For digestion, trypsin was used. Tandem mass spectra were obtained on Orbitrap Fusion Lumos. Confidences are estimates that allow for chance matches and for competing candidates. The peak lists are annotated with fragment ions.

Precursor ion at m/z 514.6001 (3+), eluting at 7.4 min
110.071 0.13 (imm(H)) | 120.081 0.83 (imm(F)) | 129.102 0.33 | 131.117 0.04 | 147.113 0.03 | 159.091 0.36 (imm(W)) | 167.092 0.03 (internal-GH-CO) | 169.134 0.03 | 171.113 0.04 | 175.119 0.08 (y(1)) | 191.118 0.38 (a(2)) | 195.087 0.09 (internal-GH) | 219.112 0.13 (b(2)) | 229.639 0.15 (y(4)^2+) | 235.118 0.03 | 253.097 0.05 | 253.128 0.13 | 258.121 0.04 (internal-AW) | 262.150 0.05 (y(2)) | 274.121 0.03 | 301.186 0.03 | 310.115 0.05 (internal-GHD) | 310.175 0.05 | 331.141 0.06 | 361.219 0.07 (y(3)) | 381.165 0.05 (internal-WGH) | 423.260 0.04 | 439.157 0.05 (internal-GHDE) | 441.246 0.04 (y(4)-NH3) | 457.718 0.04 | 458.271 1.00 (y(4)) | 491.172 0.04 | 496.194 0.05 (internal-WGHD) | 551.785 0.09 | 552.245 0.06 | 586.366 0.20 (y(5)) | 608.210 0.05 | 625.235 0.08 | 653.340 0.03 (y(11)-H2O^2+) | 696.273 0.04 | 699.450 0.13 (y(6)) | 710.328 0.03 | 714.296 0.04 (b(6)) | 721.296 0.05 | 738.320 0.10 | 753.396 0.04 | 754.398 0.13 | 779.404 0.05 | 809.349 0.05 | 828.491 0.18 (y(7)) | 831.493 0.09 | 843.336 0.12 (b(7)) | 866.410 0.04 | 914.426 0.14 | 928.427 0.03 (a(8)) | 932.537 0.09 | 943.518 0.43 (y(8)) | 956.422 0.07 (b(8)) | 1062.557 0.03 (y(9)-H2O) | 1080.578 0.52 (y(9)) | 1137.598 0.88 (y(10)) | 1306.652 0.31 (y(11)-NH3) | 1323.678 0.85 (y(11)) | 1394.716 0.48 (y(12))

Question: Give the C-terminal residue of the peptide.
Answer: Arginine, i.e. R.

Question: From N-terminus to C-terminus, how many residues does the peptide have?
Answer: Residues: 13.

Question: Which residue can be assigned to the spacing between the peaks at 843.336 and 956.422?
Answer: The distance between the peaks is 113.086, which fits the residue mass of leucine or isoleucine (L/I), 113.084.

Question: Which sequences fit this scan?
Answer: FAWGHDELKPVSR (confidence 99%)